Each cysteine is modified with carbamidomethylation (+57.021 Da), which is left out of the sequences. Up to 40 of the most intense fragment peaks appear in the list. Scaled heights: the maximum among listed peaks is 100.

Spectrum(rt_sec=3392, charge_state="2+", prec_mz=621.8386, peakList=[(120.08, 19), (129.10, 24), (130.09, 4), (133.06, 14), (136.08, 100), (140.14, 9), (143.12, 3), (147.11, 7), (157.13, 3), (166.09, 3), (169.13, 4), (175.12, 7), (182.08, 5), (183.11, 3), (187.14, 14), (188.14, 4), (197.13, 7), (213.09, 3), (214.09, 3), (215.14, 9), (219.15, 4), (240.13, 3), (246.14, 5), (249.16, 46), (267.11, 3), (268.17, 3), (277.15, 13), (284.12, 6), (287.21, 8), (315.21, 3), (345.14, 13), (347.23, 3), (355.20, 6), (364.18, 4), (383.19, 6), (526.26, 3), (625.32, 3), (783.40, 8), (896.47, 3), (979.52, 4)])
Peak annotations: 133.06 -> y1 | 246.14 -> y2 | 383.19 -> b8-H2O^2 | 526.26 -> b5 | 625.32 -> b6 | 783.40 -> b8 | 896.47 -> b9 | 979.52 -> b10-H2O
Peptide call: KNPDAVSALTLN
Match confidence: probable, 90%
Modifications: none
Formula: C53H91N15O19
Share of listed intensity explained: 12%
Bonds covered: 6 of 11
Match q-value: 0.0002
Protein's organism: Proteus mirabilis
Residues whose order the peaks leave open: K1-A5, S7-A8

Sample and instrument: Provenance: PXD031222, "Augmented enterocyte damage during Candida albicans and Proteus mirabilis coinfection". The study's record names Candida albicans and Proteus mirabilis HI4320. Pellets were bead-beaten in SDS lysis buffer; supernatants were concentrated on C4 SPE. Proteins were reduced, alkylated, acetone-precipitated and digested with trypsin/LysC. Nano-LC on a 50 cm C18 column, positive ESI, Q Exactive HF data-dependent Top15 HCD, label-free. Recorded for this sample: strain: HI4320; medium: KBM cell culture medium; treatment: none (unconditioned medium); time: 5 h. Protease for the digest: trypsin. Tandem mass spectra were obtained on Q Exactive HF.